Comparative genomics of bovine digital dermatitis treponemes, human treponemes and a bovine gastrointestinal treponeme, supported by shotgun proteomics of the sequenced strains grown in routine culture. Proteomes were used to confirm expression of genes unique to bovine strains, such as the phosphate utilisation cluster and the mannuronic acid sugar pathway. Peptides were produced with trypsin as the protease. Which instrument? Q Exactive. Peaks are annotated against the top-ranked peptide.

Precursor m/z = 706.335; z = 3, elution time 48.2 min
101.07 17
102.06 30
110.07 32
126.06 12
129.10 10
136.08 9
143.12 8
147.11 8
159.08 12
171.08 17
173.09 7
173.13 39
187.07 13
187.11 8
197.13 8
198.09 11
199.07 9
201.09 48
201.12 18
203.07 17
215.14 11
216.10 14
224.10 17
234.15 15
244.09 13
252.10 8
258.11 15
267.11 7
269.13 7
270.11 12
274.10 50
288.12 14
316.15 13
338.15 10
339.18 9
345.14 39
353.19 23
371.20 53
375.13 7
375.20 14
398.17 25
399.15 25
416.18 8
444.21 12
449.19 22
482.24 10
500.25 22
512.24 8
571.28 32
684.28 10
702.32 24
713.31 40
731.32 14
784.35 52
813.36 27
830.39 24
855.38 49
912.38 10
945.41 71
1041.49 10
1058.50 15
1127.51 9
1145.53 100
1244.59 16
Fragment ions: y1 +K at 147.11, y2 +S at 234.15, y3 +H at 371.20, y4 +E at 500.25, y5 +A at 571.28, y6 +M at 702.32, y7 +Q at 830.39, y8 +D at 945.41, y9 +I at 1058.50, y10 +S at 1145.53, y11 +V at 1244.59, b2 +QS at 216.10, b4 +AE at 416.18, b7 +ISD at 731.32, y1-H2O at 129.10, y3-H2O at 353.19, y4-H2O at 482.24, y7-NH3 at 813.36, y10-H2O at 1127.51, b2-H2O at 198.09, b2-NH3 at 199.07, b3-H2O at 269.13, b3-NH3 at 270.11, b4-H2O at 398.17, b4-NH3 at 399.15, b5-NH3 at 512.24, b7-H2O at 713.31, b8-H2O at 784.35, b9-H2O at 855.38, b11-H2O at 1041.49, a1 at 101.07, int. SA at 159.08, int. AE-CO at 173.09, int. IS-CO at 173.13, int. DA at 187.07, int. VS at 187.11, int. AE at 201.09, int. IS at 201.12, int. SD at 203.07, int. DQ at 244.09, int. DAA at 258.11, int. EH at 267.11, int. SDA at 274.10, int. SAE at 288.12, int. ISD at 316.15, int. AEH at 338.15, int. SDAA at 345.14, int. DQM at 375.13, int. SIDQ at 444.21, imm E at 102.06, imm H at 110.07
Proposed peptide: QSAEISDAAVSIDQMAEHSK
Probability correct: 99%
Chemical formula: C86H141N25O35S; Explained intensity: 88%; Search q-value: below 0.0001; Precursor neutral mass: 2115.983 Da; Order taken from the database: Q1-S2, A3-E4, I5-D7